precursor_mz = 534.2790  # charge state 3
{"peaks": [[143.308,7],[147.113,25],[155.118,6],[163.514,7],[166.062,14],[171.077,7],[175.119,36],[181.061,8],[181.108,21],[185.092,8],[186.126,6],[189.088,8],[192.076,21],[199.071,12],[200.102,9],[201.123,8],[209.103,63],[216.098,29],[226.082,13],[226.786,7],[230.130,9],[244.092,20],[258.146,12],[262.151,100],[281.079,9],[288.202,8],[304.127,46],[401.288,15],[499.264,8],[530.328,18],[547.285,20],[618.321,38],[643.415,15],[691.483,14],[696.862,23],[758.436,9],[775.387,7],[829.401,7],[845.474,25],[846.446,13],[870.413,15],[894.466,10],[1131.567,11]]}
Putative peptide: AHGGRIDYIAGLDSR
Conf.: 0.99
Other candidates: nothing close
Calculated monoisotopic mass: 1599.8118 Da
Bonds covered: 7 of 14
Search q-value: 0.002
Protein: Adenine phosphoribosyltransferase (APRT, Q56JW4)
Stretches of unproven order: A1-H2, G3-D7, G11-D13
Peak assignments:
m/z 175.119: y1
m/z 181.108: a2
m/z 209.103: b2
m/z 262.151: y2
m/z 547.285: y5
m/z 618.321: y6
m/z 696.862: y13^2+
m/z 870.413: b8
m/z 894.466: y8

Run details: The analysed material came from Bos taurus. Sample details: material: anterior pituitary; time: 21 weeks of age. Proteins were cut into peptides with trypsin. Instrument and fragmentation method: Q Exactive HF, HCD.